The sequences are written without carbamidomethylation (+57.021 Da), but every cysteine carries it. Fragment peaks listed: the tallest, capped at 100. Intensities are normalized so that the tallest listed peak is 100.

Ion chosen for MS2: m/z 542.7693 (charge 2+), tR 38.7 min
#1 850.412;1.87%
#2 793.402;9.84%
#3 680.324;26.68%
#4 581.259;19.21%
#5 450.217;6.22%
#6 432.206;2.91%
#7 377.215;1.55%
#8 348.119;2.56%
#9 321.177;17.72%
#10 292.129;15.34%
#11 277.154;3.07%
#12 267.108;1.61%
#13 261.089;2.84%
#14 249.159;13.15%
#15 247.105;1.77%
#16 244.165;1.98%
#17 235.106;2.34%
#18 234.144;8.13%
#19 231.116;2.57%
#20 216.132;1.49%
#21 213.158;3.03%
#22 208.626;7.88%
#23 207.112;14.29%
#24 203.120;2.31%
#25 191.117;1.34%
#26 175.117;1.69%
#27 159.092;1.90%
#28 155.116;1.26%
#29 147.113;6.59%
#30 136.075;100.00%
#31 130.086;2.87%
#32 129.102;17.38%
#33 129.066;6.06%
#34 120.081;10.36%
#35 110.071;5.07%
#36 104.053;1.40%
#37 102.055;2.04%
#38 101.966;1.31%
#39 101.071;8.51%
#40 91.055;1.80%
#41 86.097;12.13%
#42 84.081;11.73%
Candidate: GAYLVMESSK, 99%
PTMs: none | Formula: C47H77N11O16S | Theoretical neutral mass: 1083.5270 Da | Explained intensity: 86% | Cleavages seen: 8 of 9 | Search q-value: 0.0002 | From protein: Serine aminopeptidase S33 domain-containing protein (MGLL, A0ABI7WSU9) | Position in protein: 312-321 | Order not fixed by the main ion series: G1-A2
Assigned peaks:
imm(K-NH3)	84.08
imm(L/I)	86.10
a2	101.07
imm(E)	102.06
imm(M)	104.05
b2	129.07
y1-H2O	129.10
y1-NH3	130.09
imm(Y)	136.08
y1	147.11
internal VM-CO	203.12
internal AY-CO	207.11
internal LV	213.16
y2-H2O	216.13
internal VM	231.12
y2	234.14
internal AY	235.11
internal YL-CO	249.16
internal ME	261.09
internal YL	277.15
b3	292.13
y3	321.18
internal MES	348.12
y4-H2O	432.21
y4	450.22
y5	581.26
y6	680.32

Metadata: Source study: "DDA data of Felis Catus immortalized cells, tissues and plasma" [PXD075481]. Sample source (organism): Felis catus. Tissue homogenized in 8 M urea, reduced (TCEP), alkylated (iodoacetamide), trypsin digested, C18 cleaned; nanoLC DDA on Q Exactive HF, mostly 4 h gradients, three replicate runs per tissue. Sample conditions: material: brain tissue; health: healthy. Digested with trypsin. Spectra from Q Exactive HF, fragmentation method HCD.